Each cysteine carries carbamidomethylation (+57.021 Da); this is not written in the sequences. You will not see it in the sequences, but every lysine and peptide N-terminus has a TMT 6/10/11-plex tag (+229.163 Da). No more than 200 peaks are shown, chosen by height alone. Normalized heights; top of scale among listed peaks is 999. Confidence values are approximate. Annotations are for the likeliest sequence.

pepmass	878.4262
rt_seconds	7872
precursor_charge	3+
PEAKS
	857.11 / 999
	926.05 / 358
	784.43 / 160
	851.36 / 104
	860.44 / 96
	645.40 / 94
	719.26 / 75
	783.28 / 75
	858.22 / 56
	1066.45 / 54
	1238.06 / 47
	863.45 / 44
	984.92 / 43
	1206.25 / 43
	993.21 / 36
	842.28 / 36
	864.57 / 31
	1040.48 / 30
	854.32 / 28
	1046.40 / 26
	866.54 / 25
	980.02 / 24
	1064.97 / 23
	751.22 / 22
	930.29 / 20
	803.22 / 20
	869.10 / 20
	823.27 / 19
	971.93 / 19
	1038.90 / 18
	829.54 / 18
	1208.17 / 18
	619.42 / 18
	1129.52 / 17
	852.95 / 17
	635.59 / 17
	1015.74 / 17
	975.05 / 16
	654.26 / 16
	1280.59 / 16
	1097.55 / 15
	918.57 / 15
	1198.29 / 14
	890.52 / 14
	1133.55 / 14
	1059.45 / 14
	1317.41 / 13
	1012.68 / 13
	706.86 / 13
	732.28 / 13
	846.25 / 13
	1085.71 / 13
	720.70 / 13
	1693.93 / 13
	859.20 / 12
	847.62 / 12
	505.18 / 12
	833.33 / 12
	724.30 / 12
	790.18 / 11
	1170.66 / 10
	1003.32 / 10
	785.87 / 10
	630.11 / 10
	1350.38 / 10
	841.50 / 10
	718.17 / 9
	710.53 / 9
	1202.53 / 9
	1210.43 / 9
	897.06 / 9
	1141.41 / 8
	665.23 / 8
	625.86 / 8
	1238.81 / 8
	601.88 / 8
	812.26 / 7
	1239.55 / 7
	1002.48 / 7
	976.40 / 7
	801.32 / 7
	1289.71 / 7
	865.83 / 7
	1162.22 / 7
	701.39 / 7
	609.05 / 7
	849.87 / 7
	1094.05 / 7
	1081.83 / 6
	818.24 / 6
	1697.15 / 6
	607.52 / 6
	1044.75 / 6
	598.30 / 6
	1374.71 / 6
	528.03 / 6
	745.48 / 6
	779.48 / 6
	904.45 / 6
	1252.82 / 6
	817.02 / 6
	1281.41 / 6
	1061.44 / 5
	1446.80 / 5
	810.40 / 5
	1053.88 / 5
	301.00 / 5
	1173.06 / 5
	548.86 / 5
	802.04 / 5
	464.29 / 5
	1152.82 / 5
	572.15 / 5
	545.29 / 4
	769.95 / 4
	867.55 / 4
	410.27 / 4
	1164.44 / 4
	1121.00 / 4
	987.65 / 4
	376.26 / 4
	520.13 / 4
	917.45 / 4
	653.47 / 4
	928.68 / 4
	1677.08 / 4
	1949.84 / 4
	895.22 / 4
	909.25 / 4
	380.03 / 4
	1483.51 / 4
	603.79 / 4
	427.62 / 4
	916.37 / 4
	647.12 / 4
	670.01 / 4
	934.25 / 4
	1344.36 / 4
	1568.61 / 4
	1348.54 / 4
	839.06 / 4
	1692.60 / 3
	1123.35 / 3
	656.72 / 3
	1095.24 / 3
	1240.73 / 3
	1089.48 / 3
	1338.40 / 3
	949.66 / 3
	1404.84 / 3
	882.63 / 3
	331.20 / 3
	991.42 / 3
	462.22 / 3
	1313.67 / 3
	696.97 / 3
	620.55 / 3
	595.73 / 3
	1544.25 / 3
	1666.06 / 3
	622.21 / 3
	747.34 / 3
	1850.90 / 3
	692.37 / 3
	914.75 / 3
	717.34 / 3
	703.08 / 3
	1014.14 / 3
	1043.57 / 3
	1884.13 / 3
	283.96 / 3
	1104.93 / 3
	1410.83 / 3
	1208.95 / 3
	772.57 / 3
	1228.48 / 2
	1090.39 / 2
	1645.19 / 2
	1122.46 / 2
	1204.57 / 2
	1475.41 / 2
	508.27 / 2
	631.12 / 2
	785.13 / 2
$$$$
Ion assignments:
* 1046.40 = y6
* 645.40 = y8²⁺ +RS
* 784.43 = y10²⁺ +YD
* 842.28 = y11²⁺ +D
* 926.05 = y13²⁺ +AP
* 783.28 = b5
* 854.32 = b6 +A
* 1066.45 = b8 +PD
* 751.22 = b11²⁺ +YDR
* 1064.97 = b16²⁺
Best candidate: YAM[+15.9949]GDAPDYDRSQWLNEK
Estimated probability: 99%
Elemental formula: C110[13C]8H175N27[15N]2O37S
Precursor mass error: -2.5 ppm
Backbone bonds with an ion: 8 of 17
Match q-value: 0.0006
Precursor neutral mass: 2632.257 Da
Stretches of unproven order: Y1-D5, Y9-D10, Q13-N16, E17-K18

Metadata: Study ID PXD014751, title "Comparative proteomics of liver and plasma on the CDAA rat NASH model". Species of origin: Rattus norvegicus. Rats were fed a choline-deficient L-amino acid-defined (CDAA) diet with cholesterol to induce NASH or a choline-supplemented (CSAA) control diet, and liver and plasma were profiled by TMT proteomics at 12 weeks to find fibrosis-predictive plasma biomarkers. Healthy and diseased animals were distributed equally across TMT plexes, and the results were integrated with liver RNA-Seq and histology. Recorded for this sample: strain: Han Wistar (RjHan:WI); time: 12 weeks on diet; diet: CDAA and CSAA animals mixed in one TMT plex. Proteins were digested with trypsin. These are CID spectra acquired on Orbitrap Fusion Lumos. Fragment masses are of low resolution, good to about 0.5 m/z.